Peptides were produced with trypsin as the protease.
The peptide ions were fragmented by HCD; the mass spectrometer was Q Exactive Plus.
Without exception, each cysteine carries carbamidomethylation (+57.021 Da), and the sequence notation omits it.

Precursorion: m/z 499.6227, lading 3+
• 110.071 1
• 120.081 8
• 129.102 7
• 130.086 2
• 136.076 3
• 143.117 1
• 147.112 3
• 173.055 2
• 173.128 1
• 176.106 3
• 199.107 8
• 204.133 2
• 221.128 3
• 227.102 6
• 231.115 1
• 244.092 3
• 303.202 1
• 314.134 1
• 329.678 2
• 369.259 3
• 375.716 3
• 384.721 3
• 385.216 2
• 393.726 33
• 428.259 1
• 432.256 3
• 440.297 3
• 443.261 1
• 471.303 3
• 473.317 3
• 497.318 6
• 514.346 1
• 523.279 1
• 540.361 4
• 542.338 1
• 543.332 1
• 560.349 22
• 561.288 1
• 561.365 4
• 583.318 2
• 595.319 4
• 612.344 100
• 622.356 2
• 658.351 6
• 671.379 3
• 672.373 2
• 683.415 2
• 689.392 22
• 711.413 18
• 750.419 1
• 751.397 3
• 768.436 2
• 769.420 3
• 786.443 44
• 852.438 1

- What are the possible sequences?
  * RIVAGDVPESLRGK - 0.99

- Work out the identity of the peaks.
  612.344: b(6); 786.443: y(7); 393.726: y(7)++; 689.392: y(6); 560.349: y(5); 711.413: b(7); 199.107: int(PE-CO); 129.102: y(1)-H2O; 227.102: int(PE); 497.318: b(5); 595.319: b(6)-NH3; 769.420: y(7)-NH3; 369.259: b(3); 440.297: b(4); 147.112: y(1); 671.379: y(6)-H2O; 384.721: y(7)-H2O++; 473.317: y(4); 244.092: int(AGD); 204.133: y(2); 683.415: a(7); 583.318: int(PESLR); 173.055: int(GD); 385.216: y(7)-NH3++; 130.086: y(1)-NH3; 768.436: y(7)-H2O; 314.134: int(PES); 443.261: y(8)++; 542.338: y(5)-H2O

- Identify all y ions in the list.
  y1, y2, y4, y5, y6, y7 and y8.